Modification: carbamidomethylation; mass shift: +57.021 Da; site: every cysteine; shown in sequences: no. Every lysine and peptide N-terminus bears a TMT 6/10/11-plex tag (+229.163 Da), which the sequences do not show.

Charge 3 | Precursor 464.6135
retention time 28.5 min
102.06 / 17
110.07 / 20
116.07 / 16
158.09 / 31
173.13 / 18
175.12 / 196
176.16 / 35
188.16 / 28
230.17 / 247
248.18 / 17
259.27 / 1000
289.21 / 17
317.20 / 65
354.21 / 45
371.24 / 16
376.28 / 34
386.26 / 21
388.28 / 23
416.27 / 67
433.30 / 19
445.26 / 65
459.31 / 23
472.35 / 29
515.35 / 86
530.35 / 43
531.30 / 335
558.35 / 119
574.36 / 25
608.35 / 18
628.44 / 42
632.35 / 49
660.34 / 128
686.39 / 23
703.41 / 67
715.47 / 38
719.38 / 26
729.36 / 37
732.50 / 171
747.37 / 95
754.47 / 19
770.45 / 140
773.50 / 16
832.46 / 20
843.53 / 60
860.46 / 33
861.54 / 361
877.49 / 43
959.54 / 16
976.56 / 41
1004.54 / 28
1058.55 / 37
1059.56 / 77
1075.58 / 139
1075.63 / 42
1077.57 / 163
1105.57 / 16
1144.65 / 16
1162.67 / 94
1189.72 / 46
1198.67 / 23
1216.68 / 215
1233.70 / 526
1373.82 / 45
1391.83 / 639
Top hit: SVDESLKR
Estimated probability: 99%
Molecular formula: C54[13C]8H108N14[15N]2O19
Calculated mass: 1390.8186 Da
Precursor mass error: +0.1 ppm
Explained intensity: 46%
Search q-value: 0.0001
Protein's organism: Bacillus subtilis
Measured neutral mass: 1390.819 Da
Annotated peaks: prec = 1391.83; y5 = 861.54; b3 = 531.30; whole tag = 230.17; y1 = 175.12; y4 = 732.50; b4 = 660.34; b5 = 747.37; y2-NH3 = 515.35; b2 = 416.27; b1 = 317.20; y5-H2O = 843.53; a4 = 632.35; y3-NH3 = 628.44; y7 = 1075.63; y6 = 976.56; y4-NH3 = 715.47; b5-H2O = 729.36; b6 = 860.46; y1-NH3 = 158.09; a5 = 719.38; a2 = 388.28; a6 = 832.46; imm E = 102.06; a1 = 289.21; y6-NH3 = 959.54

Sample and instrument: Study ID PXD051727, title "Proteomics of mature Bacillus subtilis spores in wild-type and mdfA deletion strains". Organism of origin: Bacillus subtilis PY79. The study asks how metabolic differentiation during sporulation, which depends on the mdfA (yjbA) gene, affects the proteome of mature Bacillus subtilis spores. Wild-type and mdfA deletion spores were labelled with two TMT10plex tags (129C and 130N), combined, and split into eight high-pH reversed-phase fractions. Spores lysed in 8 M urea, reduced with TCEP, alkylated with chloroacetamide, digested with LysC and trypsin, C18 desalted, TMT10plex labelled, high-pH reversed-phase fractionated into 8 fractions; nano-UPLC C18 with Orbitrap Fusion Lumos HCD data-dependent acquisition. Recorded for this sample: strain: PY79; material: mature spores; extract: high pH reversed-phase peptide fraction; fraction: 4. The peptides result from digestion with trypsin.